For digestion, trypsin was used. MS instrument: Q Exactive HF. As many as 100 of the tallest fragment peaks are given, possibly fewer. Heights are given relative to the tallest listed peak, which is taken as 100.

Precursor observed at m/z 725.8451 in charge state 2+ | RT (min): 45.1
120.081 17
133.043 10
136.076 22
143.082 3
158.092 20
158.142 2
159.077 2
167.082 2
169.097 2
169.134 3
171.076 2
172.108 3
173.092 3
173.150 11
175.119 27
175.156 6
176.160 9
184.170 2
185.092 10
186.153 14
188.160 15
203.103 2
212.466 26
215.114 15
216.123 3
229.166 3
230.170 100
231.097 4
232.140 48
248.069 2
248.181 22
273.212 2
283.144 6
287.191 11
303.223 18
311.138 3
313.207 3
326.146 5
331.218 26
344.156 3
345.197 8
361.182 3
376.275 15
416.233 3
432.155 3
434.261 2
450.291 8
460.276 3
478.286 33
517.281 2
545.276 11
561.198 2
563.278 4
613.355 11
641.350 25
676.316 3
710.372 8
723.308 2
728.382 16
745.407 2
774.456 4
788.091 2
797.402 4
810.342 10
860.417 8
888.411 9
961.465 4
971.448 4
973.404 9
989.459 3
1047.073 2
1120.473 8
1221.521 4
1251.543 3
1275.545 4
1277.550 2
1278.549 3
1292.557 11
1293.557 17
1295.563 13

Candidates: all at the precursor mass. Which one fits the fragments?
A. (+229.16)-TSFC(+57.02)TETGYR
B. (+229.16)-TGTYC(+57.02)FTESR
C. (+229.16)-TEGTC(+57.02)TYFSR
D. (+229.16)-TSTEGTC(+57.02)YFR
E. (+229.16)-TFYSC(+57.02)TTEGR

Best fit: E
For the b and y ions, the match counts are 3 for A, 3 for B, 4 for C, 3 for D and 14 for E.

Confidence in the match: 0.99
Assigned peaks:
* 120.081 = Imm-F
* 133.043 = Imm-C(cam)
* 136.076 = Imm-Y
* 158.092 = y1-NH3+
* 175.119 = y1+
* 185.092 = int TT-H2O
* 203.103 = int TT
* 215.114 = y2-NH3+
* 230.170 = cleaved tag
* 231.097 = int TE
* 232.140 = y2+
* 248.069 = int SC(+57.02)
* 283.144 = int FY-CO
* 303.223 = a1+
* 311.138 = int FY
* 331.218 = b1+
* 344.156 = y3-NH3+
* 361.182 = y3+
* 450.291 = a2+
* 460.276 = b2-H2O+
* 478.286 = b2+
* 563.278 = y5+
* 613.355 = a3+
* 641.350 = b3+
* 710.372 = b4-H2O+
* 723.308 = y6+
* 728.382 = b4+
* 810.342 = y7+
* 860.417 = a5+
* 888.411 = b5+
* 961.465 = a6+
* 971.448 = b6-H2O+
* 973.404 = y8+
* 989.459 = b6+
* 1120.473 = y9+